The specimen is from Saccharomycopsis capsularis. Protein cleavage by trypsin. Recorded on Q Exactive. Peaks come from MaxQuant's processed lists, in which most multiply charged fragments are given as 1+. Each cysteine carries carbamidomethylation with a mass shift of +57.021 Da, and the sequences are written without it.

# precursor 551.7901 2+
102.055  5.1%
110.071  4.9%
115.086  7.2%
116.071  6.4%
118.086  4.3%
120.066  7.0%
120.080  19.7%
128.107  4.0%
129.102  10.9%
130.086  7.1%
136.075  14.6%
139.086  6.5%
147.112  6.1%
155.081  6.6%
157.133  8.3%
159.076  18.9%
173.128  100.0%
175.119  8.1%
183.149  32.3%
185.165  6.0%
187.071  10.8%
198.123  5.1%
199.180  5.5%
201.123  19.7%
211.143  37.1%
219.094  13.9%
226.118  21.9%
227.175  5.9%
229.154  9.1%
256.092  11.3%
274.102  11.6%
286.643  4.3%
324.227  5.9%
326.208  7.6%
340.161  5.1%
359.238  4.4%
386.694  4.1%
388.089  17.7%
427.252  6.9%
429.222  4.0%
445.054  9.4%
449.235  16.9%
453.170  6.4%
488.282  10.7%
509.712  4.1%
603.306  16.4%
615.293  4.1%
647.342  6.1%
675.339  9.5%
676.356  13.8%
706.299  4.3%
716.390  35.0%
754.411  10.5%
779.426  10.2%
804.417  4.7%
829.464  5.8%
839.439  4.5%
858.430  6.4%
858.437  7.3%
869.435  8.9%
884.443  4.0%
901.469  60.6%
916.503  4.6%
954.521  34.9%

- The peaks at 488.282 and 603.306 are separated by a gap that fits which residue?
  Difference 115.024, in line with aspartate (D) (residue mass 115.027).

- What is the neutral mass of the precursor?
  A neutral mass of 1101.566 Da follows from (m/z − 1.00728) × 2.

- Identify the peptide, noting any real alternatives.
  #1 DASIIDEALR (prob. 99%)

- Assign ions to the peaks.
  {"175.119": "y1", "359.238": "y3", "488.282": "y4", "603.306": "y5", "716.390": "y6", "829.464": "y7", "916.503": "y8", "187.071": "b2", "274.102": "b3", "615.293": "b6", "256.092": "b3-H2O", "159.076": "a2", "102.055": "Imm-E"}